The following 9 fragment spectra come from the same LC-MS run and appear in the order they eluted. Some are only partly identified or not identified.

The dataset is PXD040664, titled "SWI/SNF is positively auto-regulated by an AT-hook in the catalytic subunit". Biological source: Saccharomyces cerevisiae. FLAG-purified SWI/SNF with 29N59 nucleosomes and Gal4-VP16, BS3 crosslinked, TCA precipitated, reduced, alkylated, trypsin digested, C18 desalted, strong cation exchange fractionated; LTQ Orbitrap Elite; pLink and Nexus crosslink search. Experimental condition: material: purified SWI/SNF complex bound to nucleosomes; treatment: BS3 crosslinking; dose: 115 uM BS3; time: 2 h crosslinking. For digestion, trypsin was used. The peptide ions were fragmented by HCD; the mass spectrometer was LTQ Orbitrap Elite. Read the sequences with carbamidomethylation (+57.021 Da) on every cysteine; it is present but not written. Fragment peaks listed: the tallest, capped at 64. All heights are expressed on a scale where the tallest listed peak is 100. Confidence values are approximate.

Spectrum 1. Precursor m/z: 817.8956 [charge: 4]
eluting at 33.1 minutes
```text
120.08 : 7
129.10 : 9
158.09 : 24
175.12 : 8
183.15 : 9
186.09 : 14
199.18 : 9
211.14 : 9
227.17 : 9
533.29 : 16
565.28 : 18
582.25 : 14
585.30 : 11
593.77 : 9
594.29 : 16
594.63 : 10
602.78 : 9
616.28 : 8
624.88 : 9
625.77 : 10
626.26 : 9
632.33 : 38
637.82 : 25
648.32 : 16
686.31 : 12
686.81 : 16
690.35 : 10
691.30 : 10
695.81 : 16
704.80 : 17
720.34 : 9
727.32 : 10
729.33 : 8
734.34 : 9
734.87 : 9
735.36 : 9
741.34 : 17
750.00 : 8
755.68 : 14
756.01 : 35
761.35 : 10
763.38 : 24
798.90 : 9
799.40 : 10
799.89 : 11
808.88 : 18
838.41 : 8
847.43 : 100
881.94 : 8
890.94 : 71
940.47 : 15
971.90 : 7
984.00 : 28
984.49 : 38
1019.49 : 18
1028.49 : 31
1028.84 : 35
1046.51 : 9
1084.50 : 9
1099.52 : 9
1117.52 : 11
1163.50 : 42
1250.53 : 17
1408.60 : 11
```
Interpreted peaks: y5 533.29, y6 +N[Deamidated] 648.32, y14 2+ 734.87, y15 2+ +G 763.38, y16 2+ +A 798.90, y17 2+ +P 847.43, y17 3+ 565.28, y18 2+ +S 890.94, y18 3+ 594.29, y19 2+ +V 940.47, y20 2+ +S 984.00, y30 3+ 1028.49, b2 +NA 186.09, b10 1084.50, b11 2+ +F 616.28, y1-H2O 129.10, y17-H2O 2+ 838.41, y18-H2O 2+ 881.94, b13-H2O 2+ 686.31, b13-NH3 2+ 686.81, a2 158.09, int PL-CO 183.15, int PL 211.14, F immonium 120.08, y16 2+ iso1 799.40, y20 2+ iso1 984.49
Likeliest peptide: NAPLDSKDENFASVSPAGPSSVHNAKN[Deamidated]GTLDK, probability 0.90
Modified residues: deamidation on N27
Formula: C138H218N40O52
Bonds covered: 12 of 31
Neutral mass: 3267.553 Da

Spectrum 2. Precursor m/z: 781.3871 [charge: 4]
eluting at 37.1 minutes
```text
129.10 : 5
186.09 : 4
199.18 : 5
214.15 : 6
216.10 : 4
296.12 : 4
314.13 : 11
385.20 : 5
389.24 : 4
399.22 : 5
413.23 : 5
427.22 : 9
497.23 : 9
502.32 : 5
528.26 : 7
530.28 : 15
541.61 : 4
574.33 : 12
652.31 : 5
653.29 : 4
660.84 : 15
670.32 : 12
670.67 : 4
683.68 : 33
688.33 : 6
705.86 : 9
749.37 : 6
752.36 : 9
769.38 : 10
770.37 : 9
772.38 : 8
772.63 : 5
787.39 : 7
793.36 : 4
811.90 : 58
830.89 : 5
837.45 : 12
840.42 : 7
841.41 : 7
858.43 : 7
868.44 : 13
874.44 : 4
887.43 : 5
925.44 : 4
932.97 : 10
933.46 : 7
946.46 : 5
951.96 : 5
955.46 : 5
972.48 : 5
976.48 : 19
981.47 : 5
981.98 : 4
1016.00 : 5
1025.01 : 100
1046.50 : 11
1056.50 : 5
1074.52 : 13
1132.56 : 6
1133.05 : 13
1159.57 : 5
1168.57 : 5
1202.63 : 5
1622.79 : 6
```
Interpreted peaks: y3 +IEK 389.24, y4 +I 502.32, y7 +QED 874.44, y9 +AE 1074.52, y10 +K 1202.63, y12 2+ +AH 705.86, y14 +PD 1622.79, y14 2+ 811.90, y14 3+ 541.61, y15 2+ +I 868.44, y16 2+ +E 932.97, y17 2+ +S 976.48, y18 2+ +P 1025.01, y18 3+ 683.68, y20 2+ +NT 1132.56, b7 688.33, b8 +V 787.39, b9 +A 858.43, b10 +N 972.48, y1-H2O 129.10, y21-NH3 2+ 1159.57, b5-NH3 497.23, b7-H2O 670.32, b8-H2O 769.38, b8-NH3 770.37, b9-H2O 840.42, b9-NH3 841.41, b10-NH3 955.46, b11-NH3 1056.50, b19-NH3 2+ 951.96, b20-NH3 2+ 1016.00, a2 214.15, int AN 186.09, int NT 216.10, int PSE-H2O 296.12, int PSE 314.13, int PSEI 427.22, y20 2+ iso1 1133.05
Likeliest peptide: QLGNTSSVANTPSEIPDAHKAEQEDIIEK at M+1, probability 0.75 or QLGNTSSVAN[Deamidated]TPSEIPDAHKAEQEDIIEK, probability 0.10
Either deamidation, or the instrument picked a heavier isotope.
Neutral mass: 3121.519 Da (M+1 peak)

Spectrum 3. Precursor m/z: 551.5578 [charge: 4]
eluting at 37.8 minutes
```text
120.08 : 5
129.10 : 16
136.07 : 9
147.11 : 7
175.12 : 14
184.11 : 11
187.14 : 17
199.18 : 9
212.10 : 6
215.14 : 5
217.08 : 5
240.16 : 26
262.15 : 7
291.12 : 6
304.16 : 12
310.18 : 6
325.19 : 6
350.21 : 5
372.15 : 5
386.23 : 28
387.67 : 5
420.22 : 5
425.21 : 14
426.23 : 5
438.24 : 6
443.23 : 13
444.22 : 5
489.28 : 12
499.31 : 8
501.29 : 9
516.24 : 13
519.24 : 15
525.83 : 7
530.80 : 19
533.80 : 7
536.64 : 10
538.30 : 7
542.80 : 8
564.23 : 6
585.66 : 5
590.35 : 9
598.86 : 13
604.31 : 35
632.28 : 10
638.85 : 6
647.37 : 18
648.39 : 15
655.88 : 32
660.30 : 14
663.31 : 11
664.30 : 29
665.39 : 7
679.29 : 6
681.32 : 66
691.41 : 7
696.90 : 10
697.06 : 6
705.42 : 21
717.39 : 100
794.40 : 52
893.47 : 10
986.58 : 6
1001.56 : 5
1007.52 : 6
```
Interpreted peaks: y1 +K 147.11, y2 +Y 310.18, y3 +Q 438.24, y5 +QD 681.32, y6 +L 794.40, y7 +V 893.47, y8 +N 1007.52, y18 3+ 697.06, b2 +NP 212.10, b9 986.58, b11 2+ +PL 598.86, b12 2+ +N 655.88, b13 2+ +V 705.42, y1-H2O 129.10, y5-H2O 663.31, y5-NH3 664.30, b4-NH3 420.22, b10-NH3 2+ 533.80, b11-NH3 2+ 590.35, b12-NH3 2+ 647.37, b13-NH3 2+ 696.90, a2 184.11, int PLN 325.19, int QDQ 372.15, int PLNVLQ 665.39, Y immonium 136.07
Likeliest peptide: NPPKPQKPVPLNVLQDQYK, probability 0.99
Modified residues: none
Formula: C101H163N27O28
Bonds covered: 10 of 18
Neutral mass: 2202.202 Da

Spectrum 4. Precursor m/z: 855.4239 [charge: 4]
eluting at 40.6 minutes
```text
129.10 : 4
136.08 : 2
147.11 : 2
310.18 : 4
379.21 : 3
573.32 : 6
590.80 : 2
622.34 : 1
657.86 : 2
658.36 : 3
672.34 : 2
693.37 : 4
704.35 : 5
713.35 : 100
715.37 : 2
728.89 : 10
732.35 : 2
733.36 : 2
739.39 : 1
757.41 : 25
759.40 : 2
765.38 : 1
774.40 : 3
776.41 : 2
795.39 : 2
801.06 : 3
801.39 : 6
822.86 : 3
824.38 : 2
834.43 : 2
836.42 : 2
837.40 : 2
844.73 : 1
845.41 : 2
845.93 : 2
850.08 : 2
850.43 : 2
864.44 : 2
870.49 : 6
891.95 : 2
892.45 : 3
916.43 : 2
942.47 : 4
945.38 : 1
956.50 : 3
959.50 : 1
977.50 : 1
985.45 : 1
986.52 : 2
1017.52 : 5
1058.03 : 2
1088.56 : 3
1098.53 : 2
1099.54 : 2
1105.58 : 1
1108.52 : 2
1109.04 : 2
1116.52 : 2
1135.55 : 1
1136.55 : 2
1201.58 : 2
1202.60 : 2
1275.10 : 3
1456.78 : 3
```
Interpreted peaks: y1 +K 147.11, y5 573.32, y7 +PS 757.41, y7 2+ 379.21, y8 +L 870.49, y9 +M[Oxidation] 1017.52, y10 +A 1088.56, b11 2+ 622.34, b12 2+ +A 657.86, b13 2+ +A 693.37, b14 +A 1456.78, b14 2+ 728.89, b16 2+ +PN 834.43, b17 2+ +D 891.95, b18 2+ +T 942.47, b21 2+ +SSG 1058.03, b22 2+ +T 1108.52, b24 2+ +N[Deamidated]A 1201.58, b24 3+ 801.39, b25 2+ +M[Oxidation] 1275.10, y1-H2O 129.10, y7-H2O 739.39, b19-NH3 2+ 977.50, b22-H2O 2+ 1099.54, b12 2+ iso1 658.36, b17 2+ iso1 892.45
Likeliest peptide: LPGKVNTKEEFAAAPNDTSSGTN[Deamidated]AM[Oxidation]LPSPESLK, probability 0.25 or LPGKVNTKEEFAAAPN[Deamidated]DTSSGTNAM[Oxidation]LPSPESLK, probability 0.25 or LPGKVNTKEEFAAAPNDTSSGTNAM[Oxidation]LPSPESLK at M+1, probability 0.20
Neutral mass: 3417.666 Da

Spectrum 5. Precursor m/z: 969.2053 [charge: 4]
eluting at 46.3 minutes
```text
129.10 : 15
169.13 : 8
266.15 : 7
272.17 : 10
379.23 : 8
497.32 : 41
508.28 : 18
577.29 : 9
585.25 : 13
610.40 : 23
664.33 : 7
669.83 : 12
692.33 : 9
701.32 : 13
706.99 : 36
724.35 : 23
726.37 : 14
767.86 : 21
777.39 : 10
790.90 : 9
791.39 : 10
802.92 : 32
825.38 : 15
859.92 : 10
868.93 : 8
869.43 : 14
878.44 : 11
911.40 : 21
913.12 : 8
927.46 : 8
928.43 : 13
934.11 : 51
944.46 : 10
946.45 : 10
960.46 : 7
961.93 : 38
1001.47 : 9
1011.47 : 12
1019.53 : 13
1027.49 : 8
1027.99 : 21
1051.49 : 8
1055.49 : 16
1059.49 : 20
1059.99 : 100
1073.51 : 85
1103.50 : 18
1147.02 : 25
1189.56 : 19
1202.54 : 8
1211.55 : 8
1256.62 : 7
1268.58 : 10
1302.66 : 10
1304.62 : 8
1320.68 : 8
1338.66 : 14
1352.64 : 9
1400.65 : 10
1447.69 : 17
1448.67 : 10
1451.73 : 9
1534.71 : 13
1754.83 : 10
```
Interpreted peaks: y2 +PR 272.17, y4 +PK 497.32, y5 +I 610.40, y8 +FM[Oxidation]D 1019.53, y12 1447.69, y12 2+ 724.35, y13 +S 1534.71, y13 2+ 767.86, y14 2+ +N[Deamidated] 825.38, y16 2+ +GD 911.40, y17 2+ +T 961.93, y19 2+ +PV 1059.99, y19 3+ 706.99, y20 2+ +S 1103.50, y21 2+ +S 1147.02, y22 2+ +E 1211.55, y26 2+ 1400.65, y26 3+ 934.11, b9 944.46, b10 +E 1073.51, b13 +PPA 1338.66, b13 2+ 669.83, b14 +L 1451.73, b14 2+ 726.37, b15 2+ +E 790.90, b17 +SS 1754.83, y19-CH4SO 2+ 1027.99, y19-NH3 2+ 1051.49, y22-H2O 2+ 1202.54, b10-H2O 1055.49, b17-H2O 2+ 868.93, int PPA 266.15, int PPAL 379.23, int PPALE 508.28, int PVTGDN[Deamidated] 585.25, b15 2+ iso1 791.39, b17-H2O 2+ iso1 869.43
Likeliest peptide: VKLEGSENSEPPALESSPVTGDN[Deamidated]SPSEDFM[Oxidation]DIPKPR at M+1, probability 0.90
Modified residues: deamidation on N23 and oxidation on M30
Formula: C164H258N42O64S
Bonds covered: 16 of 35
Neutral mass: 3872.792 Da (M+1 peak)

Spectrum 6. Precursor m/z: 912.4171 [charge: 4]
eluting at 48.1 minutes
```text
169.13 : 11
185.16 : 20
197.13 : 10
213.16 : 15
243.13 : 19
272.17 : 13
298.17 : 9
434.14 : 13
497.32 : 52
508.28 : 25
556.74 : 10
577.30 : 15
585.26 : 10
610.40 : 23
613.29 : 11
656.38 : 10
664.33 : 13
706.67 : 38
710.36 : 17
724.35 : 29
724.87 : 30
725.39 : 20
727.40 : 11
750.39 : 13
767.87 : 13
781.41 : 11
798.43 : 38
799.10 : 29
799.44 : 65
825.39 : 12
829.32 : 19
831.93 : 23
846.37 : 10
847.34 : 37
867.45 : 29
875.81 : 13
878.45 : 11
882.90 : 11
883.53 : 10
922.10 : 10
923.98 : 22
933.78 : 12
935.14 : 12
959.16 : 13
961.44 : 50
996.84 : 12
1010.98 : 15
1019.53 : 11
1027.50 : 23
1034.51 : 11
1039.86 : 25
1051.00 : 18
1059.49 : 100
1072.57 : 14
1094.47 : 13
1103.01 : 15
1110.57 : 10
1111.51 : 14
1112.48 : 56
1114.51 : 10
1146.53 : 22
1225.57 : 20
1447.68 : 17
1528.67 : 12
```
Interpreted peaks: y2 +PR 272.17, y4 +PK 497.32, y5 +I 610.40, y8 +FM[Oxidation]D 1019.53, y12 1447.68, y12 2+ 724.35, y13 2+ +S 767.87, y17 2+ 961.44, y18 2+ +V 1010.98, y19 2+ +P 1059.49, y19 3+ 706.67, y20 2+ +S 1103.01, y21 2+ +S 1146.53, y26 3+ 933.78, b2 +LE 243.13, b8 847.34, b11 +PPA 1112.48, b12 +L 1225.57, b15 +ESS 1528.67, y19-CH4SO 2+ 1027.50, b8-H2O 829.32, b11-H2O 1094.47, int PV-CO 169.13, int PV 197.13, int PVT 298.17, int PPALE 508.28
Likeliest peptide: LEGSEN[Deamidated]SEPPALESSPVTGDNSPSEDFM[Oxidation]DIPKPR at M+1, probability 0.90
Modified residues: deamidation on N6 and oxidation on M28
Formula: C153H237N39O62S
Bonds covered: 15 of 33
Neutral mass: 3645.639 Da (M+1 peak)

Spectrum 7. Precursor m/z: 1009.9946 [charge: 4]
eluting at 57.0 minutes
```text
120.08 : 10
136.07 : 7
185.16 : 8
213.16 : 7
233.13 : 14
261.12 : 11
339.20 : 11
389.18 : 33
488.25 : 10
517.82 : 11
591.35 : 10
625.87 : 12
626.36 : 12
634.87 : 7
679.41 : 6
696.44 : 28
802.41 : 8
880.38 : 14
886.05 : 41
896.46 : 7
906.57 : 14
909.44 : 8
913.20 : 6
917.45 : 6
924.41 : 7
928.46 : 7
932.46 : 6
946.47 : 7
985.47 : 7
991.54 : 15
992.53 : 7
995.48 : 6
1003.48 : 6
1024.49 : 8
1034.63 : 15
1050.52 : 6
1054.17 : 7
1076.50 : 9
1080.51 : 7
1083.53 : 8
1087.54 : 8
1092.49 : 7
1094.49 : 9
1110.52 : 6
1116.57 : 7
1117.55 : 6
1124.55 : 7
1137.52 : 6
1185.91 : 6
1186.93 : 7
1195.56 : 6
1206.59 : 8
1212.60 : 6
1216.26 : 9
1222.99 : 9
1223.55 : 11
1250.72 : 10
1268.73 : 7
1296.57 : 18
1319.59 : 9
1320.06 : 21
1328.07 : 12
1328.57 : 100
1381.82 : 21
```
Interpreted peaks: y8 909.44, y11 +NAT 1195.56, y25 2+ 1328.57, y25 3+ 886.05, b6 696.44, b8 +PL 906.57, b9 +Q 1034.63, b9 2+ 517.82, b10 2+ +F 591.35, b11 +S 1268.73, b11 2+ 634.87, b12 +L 1381.82, y25-CH4SO 2+ 1296.57, y25-NH3 2+ 1320.06, b3-NH3 339.20, b6-NH3 679.41, b11-H2O 1250.72, b11-H2O 2+ 625.87, b11-NH3 2+ 626.36, F immonium 120.08
Likeliest peptide: KLNLNLPLQFSLPN[Deamidated]GDNSTTTNTDQNNATM[Oxidation]GEETAKK, probability 0.35 or KLNLNLPLQFSLPNGDNSTTTNTDQN[Deamidated]NATM[Oxidation]GEETAKK, probability 0.05 or KLNLNLPLQFSLPNGDNSTTTNTDQNNATM[Oxidation]GEETAKK at M+1, probability 0.05 or KLNLNLPLQFSLPNGDN[Deamidated]STTTNTDQNNATM[Oxidation]GEETAKK, probability 0.05
Neutral mass: 4035.949 Da

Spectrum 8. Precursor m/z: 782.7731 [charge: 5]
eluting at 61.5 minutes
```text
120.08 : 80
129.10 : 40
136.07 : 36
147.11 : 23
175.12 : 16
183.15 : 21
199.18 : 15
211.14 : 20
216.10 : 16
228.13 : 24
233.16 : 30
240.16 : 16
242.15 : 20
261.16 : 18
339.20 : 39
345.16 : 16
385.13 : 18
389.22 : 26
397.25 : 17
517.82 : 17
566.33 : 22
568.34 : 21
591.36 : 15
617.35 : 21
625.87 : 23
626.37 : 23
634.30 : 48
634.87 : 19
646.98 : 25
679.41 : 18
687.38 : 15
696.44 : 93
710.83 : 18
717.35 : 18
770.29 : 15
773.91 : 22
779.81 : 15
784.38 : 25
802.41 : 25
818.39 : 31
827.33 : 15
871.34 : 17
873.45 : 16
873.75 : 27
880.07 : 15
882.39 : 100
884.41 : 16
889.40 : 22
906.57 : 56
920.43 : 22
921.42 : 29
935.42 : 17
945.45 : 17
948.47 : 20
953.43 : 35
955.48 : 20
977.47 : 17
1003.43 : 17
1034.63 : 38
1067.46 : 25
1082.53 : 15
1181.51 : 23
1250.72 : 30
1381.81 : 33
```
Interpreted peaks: y1 +K 147.11, y6 634.30, y8 +TM[Oxidation] 882.39, y9 +A 953.43, y10 +N 1067.46, y11 +N 1181.51, b6 696.44, b7 2+ +P 397.25, b8 +L 906.57, b9 +Q 1034.63, b9 2+ 517.82, b10 2+ +F 591.36, b11 2+ +S 634.87, b12 +L 1381.81, y1-H2O 129.10, y8-CH4SO 818.39, y9-H2O 935.42, b3-NH3 339.20, b5-NH3 566.33, b6-NH3 679.41, b11-H2O 1250.72, b11-H2O 2+ 625.87, b11-NH3 2+ 626.37, int LP-CO 183.15, int LP 211.14, int LN 228.13, int LQ 242.15, int PN[Deamidated]GD 385.13, int LQF 389.22, F immonium 120.08
Likeliest peptide: KLNLNLPLQFSLPN[Deamidated]GDNSTTTN[Deamidated]TDQNNATM[Oxidation]GEETAK, probability 0.20 or KLNLNLPLQFSLPN[Deamidated]GDNSTTTNTDQNNATM[Oxidation]GEETAK at M+1, probability 0.20 or KLNLNLPLQFSLPN[Deamidated]GDN[Deamidated]STTTNTDQNNATM[Oxidation]GEETAK, probability 0.20 or KLNLNLPLQFSLPN[Deamidated]GDNSTTTNTDQ[Deamidated]NNATM[Oxidation]GEETAK, probability 0.10
Neutral mass: 3908.829 Da

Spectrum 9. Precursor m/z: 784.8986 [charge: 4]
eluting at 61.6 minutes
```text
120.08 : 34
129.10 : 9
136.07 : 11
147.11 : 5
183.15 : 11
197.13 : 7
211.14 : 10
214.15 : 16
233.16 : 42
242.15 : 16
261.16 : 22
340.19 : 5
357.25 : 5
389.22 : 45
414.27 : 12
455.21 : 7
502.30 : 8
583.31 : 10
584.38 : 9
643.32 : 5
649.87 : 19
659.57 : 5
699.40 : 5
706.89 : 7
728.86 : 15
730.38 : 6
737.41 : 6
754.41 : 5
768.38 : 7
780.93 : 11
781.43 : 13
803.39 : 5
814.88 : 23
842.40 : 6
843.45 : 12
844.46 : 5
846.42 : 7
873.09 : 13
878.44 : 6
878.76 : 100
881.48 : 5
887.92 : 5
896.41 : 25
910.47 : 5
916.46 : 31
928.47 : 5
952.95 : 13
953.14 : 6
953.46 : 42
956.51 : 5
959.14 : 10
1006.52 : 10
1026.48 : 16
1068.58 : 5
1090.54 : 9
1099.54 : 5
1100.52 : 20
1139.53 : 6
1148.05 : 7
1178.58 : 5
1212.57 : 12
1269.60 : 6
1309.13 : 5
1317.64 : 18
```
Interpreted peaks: y1 +K 147.11, y3 +PL 357.25, y4 +G 414.27, y6 +GL 584.38, y7 +N[Deamidated] 699.40, y9 +ND 928.47, y11 +GD 1100.52, y13 2+ +GK 643.32, y15 2+ +GN 728.86, y17 2+ +GD 814.88, y18 2+ +Y 896.41, y19 2+ +L 952.95, y20 2+ +F 1026.48, y21 2+ +K 1090.54, y22 2+ +D 1148.05, y23 2+ +E 1212.57, y24 3+ +I 846.42, y25 2+ +P 1317.64, y25 3+ 878.76, y26 3+ +L 916.46, y27 3+ +Q 959.14, b2 +FL 261.16, b3 +Q 389.22, b4 +L 502.30, b8 956.51, b12 2+ 754.41, y1-H2O 129.10, y9-H2O 910.47, y22-NH3 2+ 1139.53, y25-NH3 2+ 1309.13, a2 233.16, int LP-CO 183.15, int LP 211.14, int LQ-CO 214.15, int LQ 242.15, int PIE 340.19, int PIED 455.21, int PIEDK 583.31, int PIEDKF 730.38, F immonium 120.08, Y immonium 136.07
Likeliest peptide: FLQLPIEDKFLYGDGNGKGDNDN[Deamidated]GLGPLK at M+1, probability 0.90
Modified residues: deamidation on N23
Formula: C141H215N35O46
Bonds covered: 20 of 28
Neutral mass: 3135.565 Da (M+1 peak)